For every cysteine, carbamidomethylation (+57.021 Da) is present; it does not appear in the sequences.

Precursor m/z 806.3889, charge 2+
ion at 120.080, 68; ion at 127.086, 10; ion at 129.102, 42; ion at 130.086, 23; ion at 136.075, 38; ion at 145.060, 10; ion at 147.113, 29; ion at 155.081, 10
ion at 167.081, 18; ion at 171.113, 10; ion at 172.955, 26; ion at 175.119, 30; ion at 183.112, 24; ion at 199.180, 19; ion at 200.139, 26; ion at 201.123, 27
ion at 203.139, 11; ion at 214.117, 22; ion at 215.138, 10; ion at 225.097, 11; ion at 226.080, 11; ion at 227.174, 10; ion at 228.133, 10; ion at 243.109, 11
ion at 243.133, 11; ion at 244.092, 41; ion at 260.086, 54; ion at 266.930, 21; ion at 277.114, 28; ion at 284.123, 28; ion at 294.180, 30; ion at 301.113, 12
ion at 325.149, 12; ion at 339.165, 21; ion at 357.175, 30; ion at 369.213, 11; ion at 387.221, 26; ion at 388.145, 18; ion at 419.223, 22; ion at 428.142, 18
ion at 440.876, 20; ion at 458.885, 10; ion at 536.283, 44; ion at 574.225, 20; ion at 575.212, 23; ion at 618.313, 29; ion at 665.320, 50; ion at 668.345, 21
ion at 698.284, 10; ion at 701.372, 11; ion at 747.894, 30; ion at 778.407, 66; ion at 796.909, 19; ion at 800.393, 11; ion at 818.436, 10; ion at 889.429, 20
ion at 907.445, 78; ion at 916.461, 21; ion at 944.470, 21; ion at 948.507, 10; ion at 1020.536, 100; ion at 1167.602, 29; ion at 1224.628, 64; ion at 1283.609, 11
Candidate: SGDQGFLELENQFK, confident, 99%
PTMs: none
Chemical formula: C71H106N18O25
Theoretical neutral mass: 1610.7577 Da
Intensity explained: 57%
Backbone bonds with an ion: 11 of 13
Protein match: E3 SUMO-protein ligase ZNF451 (ZNF451, Q9Y4E5)
Residues: 979-992
Taxon: Homo sapiens
Stretches of unproven order: S1-G2, N11-Q12
Matched peaks: 120.080 (imm(F)); 129.102 (y1-H2O); 130.086 (y1-NH3); 145.060 (b2); 147.113 (y1); 215.138 (internal-LE-CO); 243.109 (internal-NQ); 243.133 (internal-LE); 244.092 (internal-DQ); 260.086 (b3); 294.180 (y2); 301.113 (internal-GDQ); 339.165 (internal-LEN-H2O); 357.175 (internal-LEN); 388.145 (b4); 428.142 (b5-NH3); 536.283 (y4); 574.225 (b6-H2O); 575.212 (b6-NH3); 665.320 (y5); 778.407 (y6); 889.429 (y7-H2O); 907.445 (y7); 1020.536 (y8); 1167.602 (y9); 1224.628 (y10)

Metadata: Organism of origin: Homo sapiens. Sample details: strain: K562; treatment: none (nuclear proteome); extract: nuclear extract, FASP digest; method: label-free, UPS2 spike-in. For these spectra the fragmentation method was HCD.